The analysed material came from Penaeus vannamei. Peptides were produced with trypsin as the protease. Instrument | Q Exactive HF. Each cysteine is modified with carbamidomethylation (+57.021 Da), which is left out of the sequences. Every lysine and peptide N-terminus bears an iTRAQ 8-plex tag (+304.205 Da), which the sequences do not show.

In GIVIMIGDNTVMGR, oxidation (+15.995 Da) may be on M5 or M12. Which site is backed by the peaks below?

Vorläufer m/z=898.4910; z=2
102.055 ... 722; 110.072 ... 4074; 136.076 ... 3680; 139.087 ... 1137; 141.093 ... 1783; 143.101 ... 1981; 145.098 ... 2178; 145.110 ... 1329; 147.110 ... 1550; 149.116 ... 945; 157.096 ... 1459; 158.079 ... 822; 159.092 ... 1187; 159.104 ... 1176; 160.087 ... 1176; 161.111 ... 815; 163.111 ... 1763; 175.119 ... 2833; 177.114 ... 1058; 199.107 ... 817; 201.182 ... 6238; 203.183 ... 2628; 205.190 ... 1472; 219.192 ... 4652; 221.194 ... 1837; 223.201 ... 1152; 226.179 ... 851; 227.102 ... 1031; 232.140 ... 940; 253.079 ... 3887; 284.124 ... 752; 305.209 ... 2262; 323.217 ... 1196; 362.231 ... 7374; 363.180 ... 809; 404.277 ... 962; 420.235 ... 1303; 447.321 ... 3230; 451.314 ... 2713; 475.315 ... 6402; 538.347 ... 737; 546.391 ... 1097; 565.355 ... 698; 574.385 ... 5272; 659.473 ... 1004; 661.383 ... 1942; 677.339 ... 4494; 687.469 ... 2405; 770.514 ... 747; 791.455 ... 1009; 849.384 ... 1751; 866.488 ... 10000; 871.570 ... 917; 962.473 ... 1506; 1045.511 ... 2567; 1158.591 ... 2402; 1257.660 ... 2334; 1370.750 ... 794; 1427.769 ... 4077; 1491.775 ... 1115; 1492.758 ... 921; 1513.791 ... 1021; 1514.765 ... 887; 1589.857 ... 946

The fragment evidence, y6 at 677.339, y8 at 849.384 and y9 at 962.473, agrees with M5 but not with M12. The answer is M5, corresponding to GIVIM[Oxidation]IGDNTVMGR.

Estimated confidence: almost certain, 99%
Marked peaks:
y1 175.119
y2 232.140
b1 362.231
y3 363.180
a2 447.321
b2 475.315
a3 546.391
b3 574.385
a4 659.473
y6 677.339
b4 687.469
y8 849.384
parent-CH4SO++ 866.488
y9 962.473
y10-CH4SO 1045.511
y11-CH4SO 1158.591
y12-CH4SO 1257.660
y13-CH4SO 1370.750